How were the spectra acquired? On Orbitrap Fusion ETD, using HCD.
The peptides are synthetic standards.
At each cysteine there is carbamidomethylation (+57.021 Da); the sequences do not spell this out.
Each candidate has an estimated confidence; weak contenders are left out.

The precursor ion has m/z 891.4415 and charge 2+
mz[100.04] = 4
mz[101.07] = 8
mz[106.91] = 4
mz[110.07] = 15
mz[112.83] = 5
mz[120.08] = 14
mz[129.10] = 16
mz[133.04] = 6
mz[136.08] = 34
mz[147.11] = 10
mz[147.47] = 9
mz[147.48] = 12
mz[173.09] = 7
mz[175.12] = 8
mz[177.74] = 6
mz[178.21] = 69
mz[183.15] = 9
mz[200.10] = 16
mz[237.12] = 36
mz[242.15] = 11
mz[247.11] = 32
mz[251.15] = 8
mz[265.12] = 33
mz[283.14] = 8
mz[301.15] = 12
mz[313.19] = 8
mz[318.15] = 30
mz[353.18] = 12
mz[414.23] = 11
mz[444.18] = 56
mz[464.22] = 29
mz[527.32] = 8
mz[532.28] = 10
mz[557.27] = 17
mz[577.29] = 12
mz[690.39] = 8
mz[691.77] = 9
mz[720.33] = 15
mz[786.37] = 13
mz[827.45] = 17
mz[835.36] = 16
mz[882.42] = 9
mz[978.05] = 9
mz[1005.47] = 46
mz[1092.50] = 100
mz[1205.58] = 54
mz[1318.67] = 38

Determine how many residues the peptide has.
16 amino acid residues.

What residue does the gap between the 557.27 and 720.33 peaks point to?
The peaks are 163.06 apart, matching tyrosine (Y) with residue mass 163.06.

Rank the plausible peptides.
YTAQLLSGLDYLHSNS [confident]

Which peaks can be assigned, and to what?
101.07: imm Q | 110.07: imm H | 136.08: imm Y | 173.09: TA internal | 200.10: AQ internal | 237.12: a2 | 242.15: QL internal | 247.11: b2-H2O | 251.15: LH internal | 265.12: b2 | 283.14: TAQ-H2O internal | 301.15: TAQ internal | 313.19: AQL internal | 318.15: b3-H2O | 414.23: TAQL internal | 444.18: y4 | 464.22: b4 | 557.27: y5 | 577.29: b5 | 690.39: b6 | 720.33: y6 | 835.36: y7 | 882.42: precursor-H2O++ | 1005.47: y9 | 1092.50: y10 | 1205.58: y11 | 1318.67: y12

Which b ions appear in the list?
b2, b4, b5 and b6.